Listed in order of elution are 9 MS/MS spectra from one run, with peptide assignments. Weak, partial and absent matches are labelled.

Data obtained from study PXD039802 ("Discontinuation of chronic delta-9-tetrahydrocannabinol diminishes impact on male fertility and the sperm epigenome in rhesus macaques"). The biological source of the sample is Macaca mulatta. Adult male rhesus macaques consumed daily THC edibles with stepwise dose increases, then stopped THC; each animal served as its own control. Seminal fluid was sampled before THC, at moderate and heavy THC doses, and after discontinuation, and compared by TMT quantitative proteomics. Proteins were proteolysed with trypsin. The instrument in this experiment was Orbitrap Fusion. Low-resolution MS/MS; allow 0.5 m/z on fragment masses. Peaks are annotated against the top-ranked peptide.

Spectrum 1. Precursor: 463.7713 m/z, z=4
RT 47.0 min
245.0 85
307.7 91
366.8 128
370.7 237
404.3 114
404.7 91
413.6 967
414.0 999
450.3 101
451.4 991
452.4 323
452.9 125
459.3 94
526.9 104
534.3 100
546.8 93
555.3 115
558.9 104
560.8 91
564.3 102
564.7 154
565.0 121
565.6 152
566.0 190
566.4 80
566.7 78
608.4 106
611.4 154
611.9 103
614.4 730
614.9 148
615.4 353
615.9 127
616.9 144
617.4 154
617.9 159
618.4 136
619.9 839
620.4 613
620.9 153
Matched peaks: 451.4 [y1+ +K[TMTpro]], 614.4 [y2+ +Y], 560.8 [y6++], 617.4 [b2+ +[TMTpro]-RR], 366.8 [b3++ +D], 555.3 [b6++ +ITY], 619.9 [b7++ +E], 414.0 [b7+++], 452.4 [y1+ iso1]
Proposed peptide: [TMTpro]-RRDITYEYK[TMTpro]
Assignment confidence: 0.30

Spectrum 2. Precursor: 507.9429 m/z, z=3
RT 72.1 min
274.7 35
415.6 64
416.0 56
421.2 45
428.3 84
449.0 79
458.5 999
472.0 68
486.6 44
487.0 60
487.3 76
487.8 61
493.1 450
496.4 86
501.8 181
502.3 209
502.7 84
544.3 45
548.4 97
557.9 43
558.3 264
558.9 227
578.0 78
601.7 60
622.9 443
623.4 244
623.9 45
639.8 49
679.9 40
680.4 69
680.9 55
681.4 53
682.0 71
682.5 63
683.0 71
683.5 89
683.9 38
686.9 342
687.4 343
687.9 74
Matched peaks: 428.3 [b5++], 501.8 [b6++ +F], 558.3 [b7++ +I], 622.9 [b8++ +E], 686.9 [b9++ +Q], 458.5 [b9+++]
Proposed peptide: [TMTpro]-RGSLHFIEQM
Assignment confidence: 0.85
Formula: C61[13C]7H109N17[15N]2O18S | Theoretical neutral mass: 1520.8094 Da | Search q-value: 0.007 | Protein's organism: Macaca mulatta

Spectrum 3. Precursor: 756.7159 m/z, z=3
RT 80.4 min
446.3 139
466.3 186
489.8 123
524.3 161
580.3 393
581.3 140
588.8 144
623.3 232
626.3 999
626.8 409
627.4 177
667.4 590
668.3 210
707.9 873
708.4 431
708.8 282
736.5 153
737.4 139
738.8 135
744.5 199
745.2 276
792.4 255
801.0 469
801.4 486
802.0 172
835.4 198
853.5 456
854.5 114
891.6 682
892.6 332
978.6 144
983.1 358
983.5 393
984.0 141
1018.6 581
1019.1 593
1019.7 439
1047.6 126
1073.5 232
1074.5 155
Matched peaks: none made
Proposed peptide: not identified

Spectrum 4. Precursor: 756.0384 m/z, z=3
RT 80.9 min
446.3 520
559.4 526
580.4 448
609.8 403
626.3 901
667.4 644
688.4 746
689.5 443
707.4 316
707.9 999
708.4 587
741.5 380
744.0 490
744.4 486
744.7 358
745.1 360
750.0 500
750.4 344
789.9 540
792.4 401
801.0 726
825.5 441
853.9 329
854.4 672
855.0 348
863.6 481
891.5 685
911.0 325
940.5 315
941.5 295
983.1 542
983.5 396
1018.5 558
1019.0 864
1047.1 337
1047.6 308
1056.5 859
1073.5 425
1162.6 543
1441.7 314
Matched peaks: none made
Proposed peptide: unknown

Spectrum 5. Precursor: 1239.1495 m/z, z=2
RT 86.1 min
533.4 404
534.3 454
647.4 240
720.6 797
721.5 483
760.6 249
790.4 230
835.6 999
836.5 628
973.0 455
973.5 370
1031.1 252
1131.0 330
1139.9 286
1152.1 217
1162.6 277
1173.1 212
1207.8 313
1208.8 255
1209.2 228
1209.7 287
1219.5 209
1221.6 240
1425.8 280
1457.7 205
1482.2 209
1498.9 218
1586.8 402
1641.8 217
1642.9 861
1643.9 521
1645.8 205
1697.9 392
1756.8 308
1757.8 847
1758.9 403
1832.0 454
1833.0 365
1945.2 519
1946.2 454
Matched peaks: none made
Proposed peptide: no reliable match

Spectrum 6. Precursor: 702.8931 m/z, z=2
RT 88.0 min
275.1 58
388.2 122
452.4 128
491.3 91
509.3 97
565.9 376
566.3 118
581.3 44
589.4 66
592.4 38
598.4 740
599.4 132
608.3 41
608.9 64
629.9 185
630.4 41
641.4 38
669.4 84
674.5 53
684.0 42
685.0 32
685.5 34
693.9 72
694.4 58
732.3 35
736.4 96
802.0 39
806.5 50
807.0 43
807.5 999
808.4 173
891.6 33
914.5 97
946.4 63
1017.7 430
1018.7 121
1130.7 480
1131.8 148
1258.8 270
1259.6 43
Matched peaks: none made
Proposed peptide: unassigned

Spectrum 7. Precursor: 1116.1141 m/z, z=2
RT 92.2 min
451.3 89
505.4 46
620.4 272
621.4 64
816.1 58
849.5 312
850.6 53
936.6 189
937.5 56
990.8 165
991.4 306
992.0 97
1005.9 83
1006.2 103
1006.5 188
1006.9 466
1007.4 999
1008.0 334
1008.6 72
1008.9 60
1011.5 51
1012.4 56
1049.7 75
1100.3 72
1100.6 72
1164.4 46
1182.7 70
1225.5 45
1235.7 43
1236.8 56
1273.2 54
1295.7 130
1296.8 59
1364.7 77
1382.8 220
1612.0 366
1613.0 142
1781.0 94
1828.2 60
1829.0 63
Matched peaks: none made
Proposed peptide: no reliable match

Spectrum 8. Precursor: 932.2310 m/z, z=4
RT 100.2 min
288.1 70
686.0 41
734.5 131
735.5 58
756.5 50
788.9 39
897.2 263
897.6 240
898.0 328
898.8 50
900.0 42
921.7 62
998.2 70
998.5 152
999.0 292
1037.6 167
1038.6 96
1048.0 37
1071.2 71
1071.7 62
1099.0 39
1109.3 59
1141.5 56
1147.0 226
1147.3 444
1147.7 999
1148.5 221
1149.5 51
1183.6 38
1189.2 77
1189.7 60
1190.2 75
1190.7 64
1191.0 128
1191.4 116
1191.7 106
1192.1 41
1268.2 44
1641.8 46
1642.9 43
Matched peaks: 288.1 [y2+ +IR], 734.5 [y6+], 1037.6 [y9+ +STD], 686.0 [b15+++], 788.9 [b18+++ +PVI], 897.2 [b21+++ +PID], 998.5 [b24+++ +STD], 1147.3 [b28+++], 735.5 [y6+ iso1], 1038.6 [y9+ iso1]
Proposed peptide: [TMTpro]-ETTRPFSNEC[Carbamidomethyl]LGTTRPVIPIDSTDFALDIR
Assignment confidence: 0.60

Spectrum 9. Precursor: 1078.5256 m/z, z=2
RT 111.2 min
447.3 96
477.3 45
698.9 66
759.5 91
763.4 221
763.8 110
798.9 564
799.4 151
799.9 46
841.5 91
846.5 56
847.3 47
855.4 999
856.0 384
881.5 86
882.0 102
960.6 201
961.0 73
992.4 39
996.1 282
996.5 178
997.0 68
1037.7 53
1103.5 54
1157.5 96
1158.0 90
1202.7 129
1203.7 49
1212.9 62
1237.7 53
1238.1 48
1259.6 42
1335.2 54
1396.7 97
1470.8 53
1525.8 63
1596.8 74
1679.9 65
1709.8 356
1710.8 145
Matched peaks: none made
Proposed peptide: no peptide assigned